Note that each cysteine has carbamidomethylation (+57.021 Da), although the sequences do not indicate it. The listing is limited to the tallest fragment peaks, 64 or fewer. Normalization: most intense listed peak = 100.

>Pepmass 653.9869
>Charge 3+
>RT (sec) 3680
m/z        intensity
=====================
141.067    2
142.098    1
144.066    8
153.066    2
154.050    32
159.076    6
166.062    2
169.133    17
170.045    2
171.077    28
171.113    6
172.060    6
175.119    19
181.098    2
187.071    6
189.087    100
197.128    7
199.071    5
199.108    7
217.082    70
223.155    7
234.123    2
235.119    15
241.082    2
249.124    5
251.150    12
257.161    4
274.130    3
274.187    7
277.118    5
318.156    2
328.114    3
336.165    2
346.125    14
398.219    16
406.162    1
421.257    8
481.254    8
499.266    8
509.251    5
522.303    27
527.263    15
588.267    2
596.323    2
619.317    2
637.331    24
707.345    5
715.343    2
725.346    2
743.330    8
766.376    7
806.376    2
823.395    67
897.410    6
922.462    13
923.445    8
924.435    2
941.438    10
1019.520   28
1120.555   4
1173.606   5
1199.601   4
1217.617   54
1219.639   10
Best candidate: SEEFLHPTPVGEDTFVR
Estimated confidence: 99%
Competing matches: none
Precursor mass error: +0.7 ppm | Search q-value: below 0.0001 | Measured neutral mass: 1958.939 Da | Order taken from the database: S1-E2, F4-H6
Peaks accounted for: 159.08 int(GE-CO), 169.13 int(PV-CO), 171.11 int(PT-CO), 175.12 y1, 181.10 int(PT-H2O), 187.07 int(GE), 189.09 a2, 197.13 int(PV), 199.07 b2-H2O, 199.11 int(PT), 217.08 b2, 223.16 int(LH-CO), 235.12 int(HP), 249.12 int(TF), 251.15 int(LH), 257.16 y2-NH3, 274.19 y2, 277.12 int(EF), 318.16 int(HPT-H2O), 328.11 b3-H2O, 336.17 int(HPT), 346.13 b3, 398.22 int(FLH), 406.16 int(EEF), 421.26 y3, 522.30 y4, 527.26 int(EFLH), 588.27 b5-H2O, 619.32 y5-H2O, 637.33 y5, 715.34 a6, 743.33 b6, 766.38 y6, 806.38 y7-NH3, 823.40 y7, 922.46 y8, 941.44 b8, 1019.52 y9, 1120.56 y10, 1199.60 y11-H2O, 1217.62 y11

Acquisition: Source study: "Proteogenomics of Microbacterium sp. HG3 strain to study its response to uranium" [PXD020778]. Sample: Microbacterium sp. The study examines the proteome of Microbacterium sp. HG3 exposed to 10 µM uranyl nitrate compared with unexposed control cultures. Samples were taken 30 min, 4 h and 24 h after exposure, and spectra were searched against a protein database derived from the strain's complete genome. Digestion of the proteins employed trypsin. The experiment used Q Exactive HF as its mass spectrometer.